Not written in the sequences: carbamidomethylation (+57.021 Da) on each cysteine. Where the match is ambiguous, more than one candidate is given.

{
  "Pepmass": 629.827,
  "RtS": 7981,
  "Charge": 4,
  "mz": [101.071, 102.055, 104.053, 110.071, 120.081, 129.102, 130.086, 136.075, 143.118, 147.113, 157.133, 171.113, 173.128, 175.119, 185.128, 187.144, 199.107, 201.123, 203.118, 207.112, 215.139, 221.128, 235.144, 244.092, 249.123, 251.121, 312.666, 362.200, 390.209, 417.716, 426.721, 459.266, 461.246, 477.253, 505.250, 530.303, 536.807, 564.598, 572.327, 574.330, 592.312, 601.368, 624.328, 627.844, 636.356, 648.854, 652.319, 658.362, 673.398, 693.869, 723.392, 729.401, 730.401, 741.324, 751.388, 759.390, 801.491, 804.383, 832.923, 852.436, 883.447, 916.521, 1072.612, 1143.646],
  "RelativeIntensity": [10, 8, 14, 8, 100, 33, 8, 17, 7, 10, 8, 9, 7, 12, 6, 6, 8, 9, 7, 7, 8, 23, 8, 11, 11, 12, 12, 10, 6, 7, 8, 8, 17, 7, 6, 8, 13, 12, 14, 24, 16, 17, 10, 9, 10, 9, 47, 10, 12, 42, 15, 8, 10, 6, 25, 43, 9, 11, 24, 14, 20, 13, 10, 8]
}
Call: SRGFGFVTFMDQAGVDKVLAQSR [0.90]
Modifications: none
Molecular formula: C111H174N32O33S
Calculated mass: 2515.2642 Da
Matched intensity: 68%
Organism: Homo sapiens
Observed mass: 2515.279 Da
Order not fixed by the main ion series: S1-G5, G14-V15, Q21-S22
Peak assignments: imm Q 101.071, imm M 104.053, imm F 120.081, int LA-CO 157.133, int VT-CO 173.128, y1 175.119, int LA 185.128, int VT 201.123, int TF-CO 221.128, int DQ 244.092, int TF 249.123, y3 390.209, b8-H2O^2 417.716, b8^2 426.721, y4 461.246, a5 477.253, b5 505.250, y10^2 536.807, y11^2 572.327, y5 574.330, a6 624.328, y12-NH3^2 627.844, y12^2 636.356, b6 652.319, y6 673.398, y13^2 693.869, a7 723.392, b7 751.388, y14^2 759.390, y7 801.491, y15^2 832.923, b8 852.436, y16^2 883.447, y8 916.521, y10 1072.612, y11 1143.646

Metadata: Origin (species): Homo sapiens. The proteins underwent trypsin digestion. Peptide fragmentation: HCD.